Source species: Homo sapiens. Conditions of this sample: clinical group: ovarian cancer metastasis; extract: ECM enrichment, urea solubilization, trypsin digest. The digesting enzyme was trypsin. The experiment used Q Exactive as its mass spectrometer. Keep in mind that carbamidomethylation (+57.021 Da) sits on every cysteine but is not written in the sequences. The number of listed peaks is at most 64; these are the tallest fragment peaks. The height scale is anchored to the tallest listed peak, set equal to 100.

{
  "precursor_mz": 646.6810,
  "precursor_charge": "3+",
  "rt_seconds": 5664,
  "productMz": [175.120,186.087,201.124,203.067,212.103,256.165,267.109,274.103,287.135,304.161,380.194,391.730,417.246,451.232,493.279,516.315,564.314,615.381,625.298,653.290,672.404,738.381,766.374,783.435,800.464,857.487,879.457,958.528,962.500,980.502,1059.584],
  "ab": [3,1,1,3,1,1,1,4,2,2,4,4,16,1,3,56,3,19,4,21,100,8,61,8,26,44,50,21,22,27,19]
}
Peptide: SDALEHLLTTGQGVVLER
Match probability: 99%
Mods: none
Formula: C83H140N24O29
Calculated monoisotopic mass: 1937.0218 Da
Mass error: -0.3 ppm
Bond coverage: 14 of 17
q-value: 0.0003
Protein: NADH dehydrogenase [ubiquinone] 1 alpha subcomplex subunit 10, mitochondrial (NDUFA10, O95299)
Protein positions: 144-161
Organism: Homo sapiens
Precursor neutral mass: 1937.021 Da
Peptide ends: one end was not made by the enzyme
Order not shown by the fragments: S1-D2, L4-H6
Ions assigned: 175.120 = y1, 304.161 = y2, 417.246 = y3, 516.315 = y4, 615.381 = y5, 672.404 = y6, 800.464 = y7, 857.487 = y8, 958.528 = y9, 1059.584 = y10, 203.067 = b2, 274.103 = b3, 653.290 = b6, 766.374 = b7, 879.457 = b8, 980.502 = b9, 287.135 = y2-17, 783.435 = y7-17, 391.730 = y7-18(2+), 962.500 = b9-18, 625.298 = a6, 738.381 = a7, 186.087 = GQ internal, 256.165 = GVV internal, 267.109 = EH internal, 380.194 = LEH internal, 451.232 = ALEH internal, 493.279 = LEHL internal